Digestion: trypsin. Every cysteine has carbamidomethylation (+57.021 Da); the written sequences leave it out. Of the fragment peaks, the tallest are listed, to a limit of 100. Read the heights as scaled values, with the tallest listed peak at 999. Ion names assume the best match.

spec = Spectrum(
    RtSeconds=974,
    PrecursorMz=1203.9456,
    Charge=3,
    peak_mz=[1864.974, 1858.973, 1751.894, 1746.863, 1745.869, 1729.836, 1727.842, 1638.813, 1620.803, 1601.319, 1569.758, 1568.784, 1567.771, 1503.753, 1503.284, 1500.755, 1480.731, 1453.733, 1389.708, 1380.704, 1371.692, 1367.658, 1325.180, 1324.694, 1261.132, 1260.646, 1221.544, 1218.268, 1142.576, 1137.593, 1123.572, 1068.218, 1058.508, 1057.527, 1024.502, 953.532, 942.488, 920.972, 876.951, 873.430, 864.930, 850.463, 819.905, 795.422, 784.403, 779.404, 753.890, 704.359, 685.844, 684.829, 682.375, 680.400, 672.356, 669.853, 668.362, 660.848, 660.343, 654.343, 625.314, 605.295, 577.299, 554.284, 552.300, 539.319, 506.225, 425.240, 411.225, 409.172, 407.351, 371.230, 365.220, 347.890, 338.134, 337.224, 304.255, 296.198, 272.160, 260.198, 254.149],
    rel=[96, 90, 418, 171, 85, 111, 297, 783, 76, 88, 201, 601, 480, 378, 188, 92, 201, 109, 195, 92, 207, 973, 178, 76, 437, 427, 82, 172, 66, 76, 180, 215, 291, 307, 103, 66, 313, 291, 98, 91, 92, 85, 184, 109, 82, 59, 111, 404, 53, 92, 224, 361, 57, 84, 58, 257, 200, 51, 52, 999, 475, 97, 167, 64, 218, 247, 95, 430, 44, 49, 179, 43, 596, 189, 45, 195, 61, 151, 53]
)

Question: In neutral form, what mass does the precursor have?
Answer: (m/z − 1.00728) × 3 = 3608.815 Da.

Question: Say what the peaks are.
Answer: 260.198 y2 | 552.300 y4 | 680.400 y5 | 795.422 y6 | 942.488 y7 | 1057.527 y8 | 1367.658 y10 | 1480.731 y11 | 1567.771 y12 | 784.403 y12++ | 1638.813 y13 | 819.905 y13++ | 1751.894 y14 | 1864.974 y15 | 1260.646 y22++ | 1324.694 y23++ | 1453.733 y25++ | 1503.284 y26++ | 1601.319 y28++ | 338.134 b3 | 409.172 b4 | 506.225 b5 | 605.295 b6 | 704.359 b7 | 1371.692 b13 | 1500.755 b14 | 1745.869 b17 | 873.430 b17++ | 1858.973 b18 | 371.230 y3-H2O | 1620.803 y13-H2O | 1380.704 y24-NH3++ | 1569.758 b15-H2O | 1727.842 b17-H2O | 864.930 b17-NH3++ | 920.972 b18-H2O++ | 577.299 a6 | 254.149 internal GTI-H2O | 272.160 internal GTI | 296.198 internal PVV | 365.220 internal PAPV | 411.225 internal PAIE | 425.240 internal PVVE | 554.284 internal PVVEE | 682.375 internal PVVEEK | 1261.132 y22++ 13C | 1325.180 y23++ 13C | 1568.784 y12 13C | 1746.863 b17 13C

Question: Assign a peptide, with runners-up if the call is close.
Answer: (-17.03)-QEPAPVVEEKPAIESGTIIASIYFDFDKYEIK
Confidence in the match: 0.99